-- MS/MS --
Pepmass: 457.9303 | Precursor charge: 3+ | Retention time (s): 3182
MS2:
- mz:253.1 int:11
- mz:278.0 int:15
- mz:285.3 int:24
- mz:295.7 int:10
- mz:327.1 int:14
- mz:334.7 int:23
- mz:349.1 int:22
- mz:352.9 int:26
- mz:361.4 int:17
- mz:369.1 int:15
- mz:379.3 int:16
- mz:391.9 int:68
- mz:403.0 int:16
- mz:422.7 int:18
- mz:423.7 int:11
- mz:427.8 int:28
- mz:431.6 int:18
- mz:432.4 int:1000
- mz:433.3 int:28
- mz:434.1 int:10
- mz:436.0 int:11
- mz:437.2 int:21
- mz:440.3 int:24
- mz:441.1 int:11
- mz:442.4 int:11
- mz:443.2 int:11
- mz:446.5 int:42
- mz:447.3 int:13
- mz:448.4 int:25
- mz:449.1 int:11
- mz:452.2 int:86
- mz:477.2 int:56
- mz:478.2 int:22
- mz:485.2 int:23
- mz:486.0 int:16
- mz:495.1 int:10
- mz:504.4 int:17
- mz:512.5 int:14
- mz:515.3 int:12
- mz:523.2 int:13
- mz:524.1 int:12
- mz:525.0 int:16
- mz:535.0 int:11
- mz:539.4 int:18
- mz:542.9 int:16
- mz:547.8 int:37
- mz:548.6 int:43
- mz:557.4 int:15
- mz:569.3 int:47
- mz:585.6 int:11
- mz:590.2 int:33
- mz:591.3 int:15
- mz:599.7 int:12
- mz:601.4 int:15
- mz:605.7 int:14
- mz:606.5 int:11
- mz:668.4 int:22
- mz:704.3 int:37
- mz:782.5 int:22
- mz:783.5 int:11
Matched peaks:
ion	m/z
y3	349.1
y4	477.2
y5	590.2
y6	704.3
y6 2+	352.9
b3	440.3
b4	569.3
b4 2+	285.3
b5	668.4
b5 2+	334.7
b6	782.5
b6 2+	391.9
b7 2+	448.4
b9 2+	547.8
p-H2O 3+	452.2
y4 isotope	478.2
y5 isotope	591.3
b6 isotope	783.5
Match: [+57.0215]-LRLEVNLQAMK (85%)
PTMs: carbamidomethylation on the N-terminus
Monoisotopic mass: 1370.7704 Da
Cleavages seen: 7 of 10
Neutral mass: 1370.769 Da

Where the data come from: The proteins were cleaved with trypsin. Precursors were fragmented using CID. Low-resolution MS/MS; allow 0.5 m/z on fragment masses.